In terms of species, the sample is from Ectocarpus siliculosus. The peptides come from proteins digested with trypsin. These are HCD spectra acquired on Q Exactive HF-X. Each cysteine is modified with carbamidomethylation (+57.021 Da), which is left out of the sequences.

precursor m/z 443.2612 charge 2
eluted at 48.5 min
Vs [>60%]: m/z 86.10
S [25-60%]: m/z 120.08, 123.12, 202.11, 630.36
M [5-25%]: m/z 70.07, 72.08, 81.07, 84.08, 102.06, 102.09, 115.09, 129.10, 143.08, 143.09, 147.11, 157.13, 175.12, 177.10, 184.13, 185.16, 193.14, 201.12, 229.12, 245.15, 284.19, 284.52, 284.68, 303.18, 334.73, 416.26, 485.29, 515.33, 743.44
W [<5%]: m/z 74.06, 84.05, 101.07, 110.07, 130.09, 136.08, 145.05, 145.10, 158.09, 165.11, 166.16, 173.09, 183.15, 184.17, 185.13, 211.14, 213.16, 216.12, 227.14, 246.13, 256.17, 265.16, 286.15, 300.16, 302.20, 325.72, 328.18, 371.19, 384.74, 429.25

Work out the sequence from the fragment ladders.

From precursor m/z 443.2612 and charge 2+, the neutral mass comes to 884.508 Da.

y series, read from the C-terminus, starting from water plus a proton (19.018):
y1 175.12: +156.10 = R
y 303.18: +128.06 = a gap, perhaps Q, or A + G
y 416.26: +113.08 = L/I
y 515.33: +99.07 = V
y 630.36: +115.03 = D
y 743.44: +113.08 = L/I
Difference between MH+ and the last y ion: 142.08 = a mass that would fit A + A

b ions in order from the N-terminus, measured from a proton (1.007):
b2 143.08: +142.07 = a mass that would fit A + A
b3 256.17: +113.09 = L/I
b4 371.19: +115.02 = D

Together the steps give [142.07 Da]LDVL[128.06 Da]R, with each open stretch written as its mass. Mass does not tell L from I, so L stands for either.

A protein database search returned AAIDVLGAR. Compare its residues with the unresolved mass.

142.07: AA, 142.074 by calculation
128.06: GA, 128.059 by calculation
Whole peptide: calculated 884.508 Da, measured 884.508.

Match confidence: almost certain, 99%
Matched peaks: imm. L/I 86.10; y6 630.36; imm. V 72.08; a2 115.09; y5 515.33; b2 143.08; y4 416.26; y3 303.18; y1 175.12; y7 743.44; b3 256.17; b4 371.19; y3-17 286.15; y1-17 158.09; internal AID 300.16